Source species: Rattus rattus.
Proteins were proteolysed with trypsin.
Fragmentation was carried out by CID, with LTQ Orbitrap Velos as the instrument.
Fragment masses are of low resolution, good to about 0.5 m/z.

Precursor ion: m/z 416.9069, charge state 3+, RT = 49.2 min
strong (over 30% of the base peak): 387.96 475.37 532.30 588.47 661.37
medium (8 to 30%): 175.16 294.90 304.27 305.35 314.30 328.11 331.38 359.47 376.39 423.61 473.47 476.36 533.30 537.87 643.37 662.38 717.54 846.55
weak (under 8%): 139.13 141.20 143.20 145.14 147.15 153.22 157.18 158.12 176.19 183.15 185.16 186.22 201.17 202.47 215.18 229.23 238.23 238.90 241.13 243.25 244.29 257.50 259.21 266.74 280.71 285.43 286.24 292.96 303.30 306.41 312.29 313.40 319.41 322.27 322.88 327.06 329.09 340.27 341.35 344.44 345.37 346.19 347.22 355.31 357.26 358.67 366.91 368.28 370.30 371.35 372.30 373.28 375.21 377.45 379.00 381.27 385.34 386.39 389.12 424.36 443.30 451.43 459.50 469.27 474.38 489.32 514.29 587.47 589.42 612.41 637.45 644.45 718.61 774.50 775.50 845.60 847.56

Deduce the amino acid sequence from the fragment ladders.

A precursor at m/z 416.9069 with charge 3+ means a neutral mass of 1247.699 Da.

y ladder as read from the C-terminus, with water plus a proton (19.018) as the base:
y1 175.16: +156.14 = R
y2 304.27: +129.11 = E
y4 532.30: +228.03 = a gap that fits D + L/I, or E + V, or M + P, or N + N (order open)
y5 661.37: +129.07 = E
y6 774.50: +113.13 = L/I
y7 845.60: +71.10 = A
Between the last y ion and the whole peptide (MH+): 403.11 = V with the terminal +304.21

For the b series, read from the N-terminus and start from a proton (1.007):
b2 475.37: +474.36 = a gap that fits A + V, or G + L/I, after taking off the terminal +304.21 (order open)
b3 588.47: +113.10 = L/I
b4 717.54: +129.07 = E
b5 846.55: +129.01 = E
Going from the last b ion to the whole peptide (MH+ minus water): 384.15 = a gap of unknown composition

b 846.55 plus y 304.27 differs from the neutral mass plus two protons by 98.89 = V

Spectrum assigned to [iTRAQ8plex]-VALEEVER (calc. 1247.703 Da). The masses do not tell L from I, so that choice is not read from the ladders.

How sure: 99%
Peak annotations:
157.18,y1-H2O
175.16,y1
266.74,y4^2+
294.90,b3^2+
304.27,y2
331.38,y5^2+
359.47,b4^2+
376.39,a1
387.96,y6^2+
423.61,y7^2+ or b5^2+
473.47,b6^2+
475.37,b2
476.36,b2 isotope
532.30,y4
533.30,y4 isotope
537.87,b7^2+
588.47,b3
589.42,b3 isotope
643.37,y5-H2O
644.45,y5-H2O isotope
661.37,y5
662.38,y5 isotope
717.54,b4
718.61,b4 isotope
774.50,y6
775.50,y6 isotope
845.60,y7
846.55,b5
847.56,b5 isotope